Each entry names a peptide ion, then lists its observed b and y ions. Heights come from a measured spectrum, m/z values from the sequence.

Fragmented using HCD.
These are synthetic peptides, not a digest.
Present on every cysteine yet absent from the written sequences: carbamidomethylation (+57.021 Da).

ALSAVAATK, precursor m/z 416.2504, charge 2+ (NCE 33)
147.113: 170 "y1"
185.128: 340 "b2"
248.160: 370 "y2"
272.160: 50 "b3"
319.198: 330 "y3"
343.198: 50 "b4"
390.235: 480 "y4"
489.303: 300 "y5"
560.340: 220 "y6"
647.372: 999 "y7"
685.388: 20 "b8"
760.456: 30 "y8"

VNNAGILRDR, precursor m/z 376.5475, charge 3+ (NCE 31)
175.119: 300 "y1"
214.119: 70 "b2"
280.169: 30 "y4++"
290.146: 30 "y2"
336.711: 30 "y5++"
365.222: 160 "y6++"
400.741: 210 "y7++"
457.762: 500 "y8++"
514.783: 999 "y9++"
559.331: 10 "y4"
729.437: 20 "y6"

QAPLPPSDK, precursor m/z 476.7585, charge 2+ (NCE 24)
147.113: 30 "y1"
200.103: 230 "b2"
272.142: 30 "y5++"
297.156: 10 "b3"
377.211: 440 "y7++"
410.240: 10 "b4"
412.729: 10 "y8++"
446.225: 70 "y4"
543.277: 999 "y5"
656.361: 40 "y6"
753.414: 749 "y7"
824.451: 20 "y8"

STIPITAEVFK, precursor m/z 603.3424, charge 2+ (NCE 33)
147.113: 40 "y1"
189.087: 150 "b2"
294.181: 100 "y2"
393.250: 70 "y3"
452.761: 539 "y8++"
509.303: 30 "y9++"
522.292: 60 "y4"
593.329: 110 "y5"
694.377: 509 "y6"
807.461: 170 "y7"
904.514: 999 "y8"
1017.598: 40 "y9"

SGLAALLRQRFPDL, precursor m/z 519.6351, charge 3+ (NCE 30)
145.061: 70 "b2"
258.145: 100 "b3"
329.182: 20 "b4"
344.182: 20 "y3"
522.801: 30 "y8++"
579.343: 70 "y9++"
614.862: 370 "y10++"
650.380: 999 "y11++"
706.922: 250 "y12++"
713.402: 20 "b13++"
735.433: 230 "y13++"

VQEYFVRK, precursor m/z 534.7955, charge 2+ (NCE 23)
147.113: 60 "y1"
228.134: 480 "b2"
303.214: 50 "y2"
357.177: 170 "b3"
402.282: 40 "y3"
421.232: 50 "y6++"
461.743: 40 "b7++"
485.261: 360 "y7++"
520.240: 20 "b4"
549.351: 130 "y4"
712.414: 290 "y5"
841.457: 999 "y6"
922.478: 110 "b7"
969.515: 70 "y7"

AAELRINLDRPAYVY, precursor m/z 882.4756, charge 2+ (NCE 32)
143.081: 80 "b2"
182.081: 40 "y1"
272.124: 160 "b3"
281.150: 80 "y2"
385.208: 40 "b4"
441.264: 20 "b8++"
444.213: 20 "y3"
541.309: 120 "b5"
576.828: 280 "b10++"
612.303: 90 "y5"
654.393: 20 "b6"
660.873: 40 "b12++"
690.375: 30 "y11++"
742.404: 150 "b13++"
746.917: 999 "y12++"
768.404: 579 "y6"
791.939: 240 "b14++"
811.438: 20 "y13++"
846.957: 10 "y14++"
996.547: 509 "b9"
1110.558: 140 "y9"
1152.648: 30 "b10"
1223.642: 130 "y10"

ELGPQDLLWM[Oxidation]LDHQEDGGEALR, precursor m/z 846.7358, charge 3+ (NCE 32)
175.119: 330 "y1"
243.134: 240 "b2"
359.240: 100 "y3"
556.260: 400 "y10++"
602.326: 699 "y6"
613.773: 80 "y11++"
670.315: 230 "y12++"
717.353: 400 "y7"
743.833: 470 "y13++"
836.873: 999 "y14++"
846.395: 559 "y8"
893.415: 669 "y15++"
949.957: 340 "y16++"
974.454: 400 "y9"
1007.470: 480 "y17++"
1071.500: 90 "y18++"
1111.513: 490 "y10"
1120.026: 100 "y19++"
1148.537: 120 "y20++"
1226.540: 200 "y11"
1339.624: 100 "y12"

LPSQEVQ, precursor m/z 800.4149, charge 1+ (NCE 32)
147.076: 299 "y1"
211.144: 330 "b2"
246.145: 185 "y2"
298.176: 134 "b3"
426.235: 453 "b4"
503.246: 82 "y4"
555.277: 999 "b5"
654.346: 598 "b6"
687.331: 463 "y6"

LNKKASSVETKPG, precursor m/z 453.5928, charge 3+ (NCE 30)
173.092: 999 "y2"
228.134: 110 "b2"
301.187: 100 "y3"
359.193: 60 "y7++"
402.235: 180 "y4"
502.275: 100 "y10++"
529.796: 80 "b10++"
531.277: 380 "y5"
555.361: 60 "b5"
566.322: 210 "y11++"
593.843: 110 "b11++"
623.344: 230 "y12++"
630.346: 110 "y6"
875.447: 70 "y9"

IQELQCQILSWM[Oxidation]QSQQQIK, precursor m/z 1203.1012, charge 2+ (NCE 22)
242.150: 30 "b2"
260.197: 50 "y2"
371.193: 60 "b3"
388.255: 150 "y3"
484.277: 100 "b4"
516.314: 150 "y4"
612.335: 120 "b5"
644.373: 40 "y5"
731.405: 160 "y6"
772.366: 130 "b6"
859.463: 150 "y7"
900.424: 180 "b7"
961.467: 60 "y15++"
1006.499: 350 "y8"
1013.508: 460 "b8"
1018.009: 190 "y16++"
1082.530: 210 "y17++"
1126.593: 619 "b9"
1192.578: 330 "y9"
1213.625: 190 "b10"
1279.610: 999 "y10"
1392.694: 609 "y11"
1399.704: 50 "b11"
1505.778: 140 "y12"
1546.739: 120 "b12"
1633.837: 50 "y13"
1793.867: 160 "y14"
1889.888: 60 "b15"